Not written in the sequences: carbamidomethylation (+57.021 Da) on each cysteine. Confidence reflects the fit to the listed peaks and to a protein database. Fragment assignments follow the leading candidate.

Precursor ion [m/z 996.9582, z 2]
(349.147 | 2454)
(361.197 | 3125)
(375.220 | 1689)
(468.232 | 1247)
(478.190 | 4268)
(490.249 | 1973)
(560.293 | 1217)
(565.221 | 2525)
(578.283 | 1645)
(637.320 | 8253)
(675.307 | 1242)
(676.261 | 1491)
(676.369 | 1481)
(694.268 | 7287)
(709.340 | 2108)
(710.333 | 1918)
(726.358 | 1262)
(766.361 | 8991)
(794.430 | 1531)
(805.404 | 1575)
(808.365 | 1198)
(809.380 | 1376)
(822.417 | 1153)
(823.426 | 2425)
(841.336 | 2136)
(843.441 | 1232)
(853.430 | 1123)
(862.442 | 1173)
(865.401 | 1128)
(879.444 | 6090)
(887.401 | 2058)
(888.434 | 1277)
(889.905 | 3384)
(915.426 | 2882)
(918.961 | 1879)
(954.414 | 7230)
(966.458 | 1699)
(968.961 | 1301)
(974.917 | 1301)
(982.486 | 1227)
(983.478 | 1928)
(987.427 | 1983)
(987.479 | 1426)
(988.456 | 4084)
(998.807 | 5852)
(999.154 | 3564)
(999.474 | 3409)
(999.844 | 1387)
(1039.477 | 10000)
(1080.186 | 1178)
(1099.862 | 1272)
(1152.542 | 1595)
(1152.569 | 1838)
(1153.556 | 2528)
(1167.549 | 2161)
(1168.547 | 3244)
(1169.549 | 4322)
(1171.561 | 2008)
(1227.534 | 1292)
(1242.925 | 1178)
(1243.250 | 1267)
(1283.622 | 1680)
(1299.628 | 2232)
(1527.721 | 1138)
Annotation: 1039.477 y8+ | 766.361 y6+ | 637.320 y5+ | 694.268 b6+ | 954.414 b8+ | 879.444 y7+ | 478.190 b4+ | 915.426 y15++ | 565.221 b5+ | 349.147 b3+ | 1299.628 y10+ | 841.336 b7+ | 490.249 y4+ | 1152.569 y9+ | 375.220 y3+ | 676.261 b6-H2O+ | 1227.534 b10+
Assignment: YGQESEFLCLEFDEVK (prob. 0.90)
Mods: only the fixed ones
Elemental formula: C89H129N19O31S
Calculated mass: 1991.8823 Da
Cleavages seen: 12 of 15
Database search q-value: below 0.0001
Source protein: COMM domain-containing protein 1 (COMMD1, Q8N668)
Location: 152-167
Precursor neutral mass: 1991.902 Da
Order not fixed by the main ion series: G2-Q3, E14-K16

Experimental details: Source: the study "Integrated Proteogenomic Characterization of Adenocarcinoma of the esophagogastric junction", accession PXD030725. The specimen is from Homo sapiens. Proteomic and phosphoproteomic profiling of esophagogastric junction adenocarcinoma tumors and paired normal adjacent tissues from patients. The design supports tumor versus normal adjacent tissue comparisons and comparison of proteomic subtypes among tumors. Experimental condition: material: esophagogastric junction tissue. Protein cleavage by trypsin. Data acquired on autoflex.